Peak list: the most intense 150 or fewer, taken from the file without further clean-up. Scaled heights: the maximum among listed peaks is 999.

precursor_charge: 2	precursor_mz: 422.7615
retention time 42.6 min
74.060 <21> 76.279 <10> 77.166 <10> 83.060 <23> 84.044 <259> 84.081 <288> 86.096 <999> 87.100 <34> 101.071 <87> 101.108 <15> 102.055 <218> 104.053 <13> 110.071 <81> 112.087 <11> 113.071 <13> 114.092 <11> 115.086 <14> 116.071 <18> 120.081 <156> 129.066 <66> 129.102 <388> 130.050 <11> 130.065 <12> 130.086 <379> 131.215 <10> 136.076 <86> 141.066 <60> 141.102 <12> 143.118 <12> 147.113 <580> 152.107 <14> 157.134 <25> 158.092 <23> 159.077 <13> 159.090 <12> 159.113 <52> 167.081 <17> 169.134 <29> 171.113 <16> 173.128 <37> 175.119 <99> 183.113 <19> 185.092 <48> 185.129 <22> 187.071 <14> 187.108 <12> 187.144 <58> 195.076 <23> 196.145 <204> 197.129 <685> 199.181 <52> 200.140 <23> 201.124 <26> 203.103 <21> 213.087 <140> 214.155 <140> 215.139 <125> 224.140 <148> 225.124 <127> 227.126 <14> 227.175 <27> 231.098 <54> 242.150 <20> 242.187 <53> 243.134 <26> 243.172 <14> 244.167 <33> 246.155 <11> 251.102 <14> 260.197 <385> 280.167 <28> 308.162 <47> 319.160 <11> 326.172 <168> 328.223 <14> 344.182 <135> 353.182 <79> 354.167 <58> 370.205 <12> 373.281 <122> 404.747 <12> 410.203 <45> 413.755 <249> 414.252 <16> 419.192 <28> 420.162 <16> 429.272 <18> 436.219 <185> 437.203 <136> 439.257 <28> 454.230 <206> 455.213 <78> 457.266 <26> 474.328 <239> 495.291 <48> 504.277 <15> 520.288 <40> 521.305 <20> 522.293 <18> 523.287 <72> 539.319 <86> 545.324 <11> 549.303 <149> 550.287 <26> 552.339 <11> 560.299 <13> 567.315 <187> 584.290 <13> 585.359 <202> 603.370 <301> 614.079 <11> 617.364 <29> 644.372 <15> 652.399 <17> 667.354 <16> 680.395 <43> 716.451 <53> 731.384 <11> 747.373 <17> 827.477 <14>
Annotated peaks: 147.113 = y1 +K, 260.197 = y2 +L, 373.281 = y3 +L, 474.328 = y4 +T, 603.370 = y5 +E, 716.451 = y6 +L, 242.150 = b2 +QL, 129.102 = y1-H2O, 130.086 = y1-NH3, 242.187 = y2-H2O, 243.172 = y2-NH3, 585.359 = y5-H2O, 224.140 = b2-H2O, 225.124 = b2-NH3, 353.182 = b3-H2O, 354.167 = b3-NH3, 454.230 = b4-H2O, 455.213 = b4-NH3, 567.315 = b5-H2O, 680.395 = b6-H2O, 101.071 = a1, 214.155 = a2, 413.755 = precursor-H2O^2, 414.252 = precursor-NH3^2, 187.144 = int. TL-CO, 197.129 = int. TL-H2O, 199.181 = int. LL-CO, 203.103 = int. ET-CO, 213.087 = int. ET-H2O, 215.139 = int. TL, 227.175 = int. LL, 231.098 = int. ET, 243.134 = int. LE, 326.172 = int. LET-H2O, 328.223 = int. TLL, 344.182 = int. LET, 457.266 = int. LETL, 74.060 = immonium T, 84.044 = immonium E-H2O, 84.081 = immonium K-NH3, 86.096 = immonium L/I, 101.108 = immonium K, 102.055 = immonium E, 87.100 = immonium L/I iso1
Interpretation: QLETLLK
Reliability: 99%
Formula: C38H69N9O12 | Precursor error: +2.2 ppm | Intensity explained: 74% | Backbone bonds with an ion: 6 of 6 | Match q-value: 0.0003 | Protein match: Transcription elongation factor SPT6 (SPT6, S8ESH5) | Species: Toxoplasma gondii | Precursor neutral mass: 843.508 Da | Order not shown by the fragments: none

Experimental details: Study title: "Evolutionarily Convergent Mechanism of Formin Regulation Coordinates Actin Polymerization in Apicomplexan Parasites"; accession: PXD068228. Organism(s): Toxoplasma gondii ME49. Sample conditions: strain: ME49; extract: in-gel tryptic digest. For digestion, trypsin was used. Instrument: Orbitrap Eclipse.